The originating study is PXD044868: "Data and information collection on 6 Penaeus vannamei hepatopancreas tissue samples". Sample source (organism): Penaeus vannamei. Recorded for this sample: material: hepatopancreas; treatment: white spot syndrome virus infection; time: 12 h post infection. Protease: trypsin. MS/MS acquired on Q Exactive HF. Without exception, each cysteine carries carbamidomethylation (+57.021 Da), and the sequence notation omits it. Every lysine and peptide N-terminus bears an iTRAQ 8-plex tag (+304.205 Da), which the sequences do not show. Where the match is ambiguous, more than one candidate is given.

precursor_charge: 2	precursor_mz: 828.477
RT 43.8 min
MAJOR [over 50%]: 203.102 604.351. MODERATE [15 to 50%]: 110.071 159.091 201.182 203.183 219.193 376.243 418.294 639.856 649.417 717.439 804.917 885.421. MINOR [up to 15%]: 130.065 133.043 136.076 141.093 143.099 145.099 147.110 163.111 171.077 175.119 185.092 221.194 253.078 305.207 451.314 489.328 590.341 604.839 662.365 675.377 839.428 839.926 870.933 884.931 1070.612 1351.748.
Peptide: LEDMTLPTK, 90%
Elemental formula: C59[13C]14H126N16[15N]2O22S | Theoretical neutral mass: 1654.9425 Da | Matched intensity: 8% | Bond coverage: 4 of 8 | Source protein: Peptidase M28 domain-containing protein (C7M84_012066, A0A423SZU1) | Species: Penaeus vannamei | Neutral mass: 1654.939 Da | Order not shown by the fragments: E2-D3, M4-L6, P7-T8
Peak assignments: b1 (418.294) | y3 (649.417) | y1 (451.314) | b3 (662.365)